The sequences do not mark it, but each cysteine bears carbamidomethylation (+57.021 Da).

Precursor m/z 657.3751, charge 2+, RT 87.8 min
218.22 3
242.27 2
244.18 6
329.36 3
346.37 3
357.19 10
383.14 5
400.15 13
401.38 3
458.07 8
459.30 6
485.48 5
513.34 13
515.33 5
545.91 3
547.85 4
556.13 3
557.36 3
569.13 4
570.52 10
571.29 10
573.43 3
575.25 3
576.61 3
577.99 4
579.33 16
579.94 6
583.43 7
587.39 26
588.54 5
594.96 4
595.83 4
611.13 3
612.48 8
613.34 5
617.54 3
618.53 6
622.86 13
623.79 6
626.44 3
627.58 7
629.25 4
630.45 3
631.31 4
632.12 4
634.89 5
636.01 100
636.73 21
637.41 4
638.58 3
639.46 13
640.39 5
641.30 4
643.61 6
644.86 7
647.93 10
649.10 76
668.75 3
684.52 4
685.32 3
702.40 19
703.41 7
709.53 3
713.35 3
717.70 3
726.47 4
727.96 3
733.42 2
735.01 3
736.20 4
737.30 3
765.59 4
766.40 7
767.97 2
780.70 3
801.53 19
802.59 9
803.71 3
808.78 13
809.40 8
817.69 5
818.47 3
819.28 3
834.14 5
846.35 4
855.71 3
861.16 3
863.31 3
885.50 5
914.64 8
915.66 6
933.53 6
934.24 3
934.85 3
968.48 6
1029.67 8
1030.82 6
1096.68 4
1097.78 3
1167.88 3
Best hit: [+43.0058]-LQDLVDKLQAK (prob. 0.90)
Modified residues: carbamylation on the N-terminus | Elemental formula: C57H100N16O19 | Theoretical neutral mass: 1312.7351 Da | Precursor error: +0.4 ppm | Bonds covered: 9 of 10 | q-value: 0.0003 | Precursor neutral mass: 1312.736 Da
Fragment matches:
y2: 218.22
y3: 346.37
b3-NH3: 383.14
b3: 400.15
y4: 459.30
b4: 513.34
y10-H2O²⁺ or y5-NH3: 570.52
y10²⁺: 579.33
y5: 587.39
y5 M+1: 588.54
b5: 612.48
y6-H2O: 684.52
y6: 702.40
y6 M+1: 703.41
y7: 801.53
y7 M+1: 802.59
y8: 914.64
y8 M+1: 915.66
y9: 1029.67
y9 M+1: 1030.82
b9: 1096.68
b9 M+1: 1097.78

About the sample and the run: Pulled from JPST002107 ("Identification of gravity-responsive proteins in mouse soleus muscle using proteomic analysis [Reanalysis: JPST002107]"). The sample was sourced from Mus musculus. Sample conditions: strain: C57BL/6J; material: soleus muscle; treatment: hypergravity. The digest was prepared with trypsin. The measurements were made on LTQ Orbitrap Elite. Fragments were measured at unit resolution, so match them within 0.5 m/z.